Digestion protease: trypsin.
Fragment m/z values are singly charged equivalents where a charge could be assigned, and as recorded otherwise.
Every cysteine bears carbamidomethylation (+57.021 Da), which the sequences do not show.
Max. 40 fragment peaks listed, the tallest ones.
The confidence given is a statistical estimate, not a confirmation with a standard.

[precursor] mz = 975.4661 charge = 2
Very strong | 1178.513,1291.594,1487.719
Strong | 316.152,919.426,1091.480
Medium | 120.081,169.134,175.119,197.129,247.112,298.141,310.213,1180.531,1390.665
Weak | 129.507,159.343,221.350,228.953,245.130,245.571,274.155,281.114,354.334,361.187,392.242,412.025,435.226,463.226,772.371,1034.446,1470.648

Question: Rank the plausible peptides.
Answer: LSDFPVLSGDFFTYADR
How sure: 99%

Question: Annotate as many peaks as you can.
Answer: 175.119 = y1, 361.187 = y3, 772.371 = y6, 919.426 = y7, 1034.446 = y8, 1091.480 = y9, 1178.513 = y10, 1291.594 = y11, 1390.665 = y12, 1487.719 = y13, 316.152 = b3, 463.226 = b4, 298.141 = b3-H2O, 435.226 = a4, 169.134 = int PV-CO, 197.129 = int PV, 245.130 = int FP, 310.213 = int PVL, 120.081 = Imm-F

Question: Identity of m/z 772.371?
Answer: Peak at m/z 772.371, assigned y6: the last 6 residues (FTYADR), charge 1+.